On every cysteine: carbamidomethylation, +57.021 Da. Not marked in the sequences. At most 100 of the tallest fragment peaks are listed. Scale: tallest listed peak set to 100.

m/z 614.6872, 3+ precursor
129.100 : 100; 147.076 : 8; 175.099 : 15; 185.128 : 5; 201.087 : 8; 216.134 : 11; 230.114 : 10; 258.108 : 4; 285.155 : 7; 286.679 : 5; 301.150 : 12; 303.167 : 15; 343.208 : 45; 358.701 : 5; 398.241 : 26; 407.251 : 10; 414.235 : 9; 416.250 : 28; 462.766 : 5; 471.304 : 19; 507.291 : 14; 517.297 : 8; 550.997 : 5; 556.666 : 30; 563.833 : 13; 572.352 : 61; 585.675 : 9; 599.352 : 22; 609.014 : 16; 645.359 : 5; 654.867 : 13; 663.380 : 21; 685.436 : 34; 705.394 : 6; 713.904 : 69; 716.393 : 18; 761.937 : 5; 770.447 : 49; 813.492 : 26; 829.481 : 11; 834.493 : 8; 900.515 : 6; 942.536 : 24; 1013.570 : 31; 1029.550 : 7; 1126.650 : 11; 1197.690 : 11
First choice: SSKLTQALAEQLTKPAR [high]
PTMs: none
Chemical formula: C79H140N24O26
Explained intensity: 86%
Bonds covered: 14 of 16
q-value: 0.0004
Fragment annotation: [(147.076, "a2"), (185.128, "AL internal"), (201.087, "AE internal"), (216.134, "SK internal"), (230.114, "TQ internal"), (258.108, "EQ internal"), (285.155, "b3-H2O"), (286.679, "y5++"), (301.150, "TQA internal"), (303.167, "b3"), (343.208, "y3"), (358.701, "b7++"), (398.241, "b4-H2O"), (407.251, "y7++"), (414.235, "LTQA internal"), (416.250, "b4"), (462.766, "y8-H2O++"), (471.304, "y4"), (507.291, "y9++"), (517.297, "b5"), (556.666, "y15+++"), (563.833, "y10++"), (572.352, "y5"), (585.675, "y16+++"), (599.352, "y11++"), (609.014, "precursor-NH3+++"), (645.359, "b6"), (654.867, "y12-NH3++"), (663.380, "y12++"), (685.436, "y6"), (705.394, "y13-NH3++"), (713.904, "y13++"), (716.393, "b7"), (761.937, "y14-NH3++"), (770.447, "y14++"), (813.492, "y7"), (829.481, "b8"), (834.493, "y15++"), (900.515, "b9"), (942.536, "y8"), (1013.570, "y9"), (1029.550, "b10"), (1126.650, "y10"), (1197.690, "y11")]

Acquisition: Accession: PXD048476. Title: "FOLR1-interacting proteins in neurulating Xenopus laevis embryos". The sample material stems from Xenopus laevis. Proteolytic enzyme: trypsin. Spectra were acquired on Q Exactive.